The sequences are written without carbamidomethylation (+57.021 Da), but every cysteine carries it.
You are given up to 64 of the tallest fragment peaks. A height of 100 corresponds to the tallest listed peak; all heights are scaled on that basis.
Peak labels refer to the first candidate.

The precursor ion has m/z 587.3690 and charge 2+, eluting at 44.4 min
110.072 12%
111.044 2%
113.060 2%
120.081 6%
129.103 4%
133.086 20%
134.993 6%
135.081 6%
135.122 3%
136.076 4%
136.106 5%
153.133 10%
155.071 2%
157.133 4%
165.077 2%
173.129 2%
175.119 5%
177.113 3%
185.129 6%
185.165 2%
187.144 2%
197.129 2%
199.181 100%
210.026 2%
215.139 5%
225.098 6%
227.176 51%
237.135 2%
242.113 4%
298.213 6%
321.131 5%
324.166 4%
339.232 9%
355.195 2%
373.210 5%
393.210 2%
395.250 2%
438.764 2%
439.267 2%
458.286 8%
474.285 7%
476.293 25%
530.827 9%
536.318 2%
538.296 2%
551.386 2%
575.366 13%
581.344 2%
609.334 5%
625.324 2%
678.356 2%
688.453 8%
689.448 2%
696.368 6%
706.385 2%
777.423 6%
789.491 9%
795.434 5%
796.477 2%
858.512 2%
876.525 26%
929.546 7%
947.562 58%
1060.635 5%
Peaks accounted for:
- y1, 153.133
- y3, 339.232
- y4, 476.293
- y5, 575.366
- y7, 789.491
- y7²⁺, 395.250
- y8, 876.525
- y8²⁺, 438.764
- y9, 947.562
- y9²⁺, 474.285
- y10²⁺, 530.827
- b2, 227.176
- b3, 298.213
- y1-H2O, 135.122
- y1-NH3, 136.106
- y4-H2O, 458.286
- y8-H2O, 858.512
- y9-H2O, 929.546
- a2, 199.181
- int(LA-CO), 157.133
- int(LA), 185.129
- int(TL-CO), 187.144
- int(TL-H2O), 197.129
- int(TL), 215.139
- int(HS), 225.098
- int(VH), 237.135
- int(VHS), 324.166
- int(LAST), 373.210
- immonium H, 110.072
ID: LLASTLVHSVK[Label:13C(6)] 0.99
Precursor mass error: +0.9 ppm
Intensity explained: 74%
Bond coverage: 8 of 10
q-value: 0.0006
Observed mass: 1172.723 Da
Order not shown by the fragments: T5-L6, S9-V10

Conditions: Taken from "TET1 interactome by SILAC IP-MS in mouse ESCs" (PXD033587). Organism of origin: Mus musculus. FLAG immunoprecipitation, SDS elution, SDS-PAGE with 5-7 gel slices per lane, trypsin digestion; nano reverse-phase C18 LC, LTQ-Orbitrap Velos with CID; SILAC light versus heavy (Lys6 or Lys8/Arg10) label swap. Sample details: material: embryonic stem cells; silac mix: Tet1 FLAG IP (light) vs empty vector IP (heavy). Digestion protease: trypsin. The mass spectrometer used was LTQ Orbitrap Velos, with HCD as the fragmentation method.